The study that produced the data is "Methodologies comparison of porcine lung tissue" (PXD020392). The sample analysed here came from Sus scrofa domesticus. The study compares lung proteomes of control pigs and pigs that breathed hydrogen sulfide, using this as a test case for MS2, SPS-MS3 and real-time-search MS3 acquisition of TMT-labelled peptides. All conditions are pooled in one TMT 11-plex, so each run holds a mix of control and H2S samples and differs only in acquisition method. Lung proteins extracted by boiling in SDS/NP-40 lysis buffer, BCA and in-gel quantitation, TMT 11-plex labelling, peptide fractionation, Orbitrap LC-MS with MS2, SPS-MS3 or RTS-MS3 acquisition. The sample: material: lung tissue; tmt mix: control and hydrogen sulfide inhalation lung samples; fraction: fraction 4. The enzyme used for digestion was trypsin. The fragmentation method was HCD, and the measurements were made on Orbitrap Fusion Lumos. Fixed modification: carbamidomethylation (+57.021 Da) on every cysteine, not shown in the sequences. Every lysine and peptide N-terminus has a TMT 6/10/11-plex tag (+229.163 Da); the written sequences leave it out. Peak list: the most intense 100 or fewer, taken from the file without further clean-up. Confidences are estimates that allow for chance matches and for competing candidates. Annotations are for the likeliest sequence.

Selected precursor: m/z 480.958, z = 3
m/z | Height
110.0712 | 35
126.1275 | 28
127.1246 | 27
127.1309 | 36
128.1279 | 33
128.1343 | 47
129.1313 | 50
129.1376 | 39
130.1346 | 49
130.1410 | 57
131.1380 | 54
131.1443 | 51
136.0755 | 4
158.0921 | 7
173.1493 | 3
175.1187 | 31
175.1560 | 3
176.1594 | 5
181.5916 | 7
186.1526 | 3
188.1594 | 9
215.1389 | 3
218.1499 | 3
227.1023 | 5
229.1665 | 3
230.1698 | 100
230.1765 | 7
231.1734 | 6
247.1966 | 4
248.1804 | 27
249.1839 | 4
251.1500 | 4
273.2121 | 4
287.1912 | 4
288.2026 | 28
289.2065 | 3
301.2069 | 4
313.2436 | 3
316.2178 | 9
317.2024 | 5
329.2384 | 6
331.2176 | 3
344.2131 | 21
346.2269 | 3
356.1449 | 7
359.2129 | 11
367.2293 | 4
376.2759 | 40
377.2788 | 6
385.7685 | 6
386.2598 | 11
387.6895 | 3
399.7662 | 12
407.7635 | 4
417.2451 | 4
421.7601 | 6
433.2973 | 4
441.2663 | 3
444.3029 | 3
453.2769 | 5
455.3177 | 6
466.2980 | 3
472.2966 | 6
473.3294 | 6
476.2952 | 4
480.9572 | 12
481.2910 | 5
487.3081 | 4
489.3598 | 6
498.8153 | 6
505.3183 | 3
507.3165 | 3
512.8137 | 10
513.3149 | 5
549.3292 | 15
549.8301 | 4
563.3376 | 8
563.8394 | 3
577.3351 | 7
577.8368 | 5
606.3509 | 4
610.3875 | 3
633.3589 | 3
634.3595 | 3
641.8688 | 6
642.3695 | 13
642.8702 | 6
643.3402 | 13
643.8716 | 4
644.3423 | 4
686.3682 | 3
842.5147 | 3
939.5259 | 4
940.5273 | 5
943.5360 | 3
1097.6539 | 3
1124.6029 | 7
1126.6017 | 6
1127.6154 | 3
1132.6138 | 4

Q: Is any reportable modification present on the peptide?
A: No modification to report.

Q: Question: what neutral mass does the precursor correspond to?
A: 1439.852 Da, where the mass equals 3 times (m/z − 1.00728).

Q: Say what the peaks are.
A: 230.1698 [whole tag], 130.1410 [reporter], 131.1380 [reporter], 131.1443 [reporter], 129.1313 [reporter], 130.1346 [reporter], 128.1343 [reporter], 129.1376 [reporter], 127.1309 [reporter], 128.1279 [reporter], 175.1187 [y1], 126.1275 [reporter], 288.2026 [y2], 127.1246 [reporter], 344.2131 [b1], 549.3292 [y7^2], 643.3402 [y5], 399.7662 [b3^2], 480.9572 [p^3], 512.8137 [b5^2], 316.2178 [a1], 158.0921 [y1-NH3], 356.1449 [internal PEE], 577.3351 [b6^2], 231.1734 [whole tag+i], 481.2910 [p^3+i], 513.3149 [b5^2+i], 577.8368 [b6^2+i], 417.2451 [y3], 549.8301 [y7^2+i], 644.3423 [y5+i], 289.2065 [y2+i], 441.2663 [b2], 1097.6539 [y7]

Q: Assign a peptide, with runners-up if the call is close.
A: NPKPEELR
Probability correct: 99%
Other candidates: none

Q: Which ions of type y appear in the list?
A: y1, y2, y3, y5 and y7.

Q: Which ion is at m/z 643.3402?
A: m/z 643.3402 corresponds to y5, i.e. the last 5 residues (PEELR), charge 1+.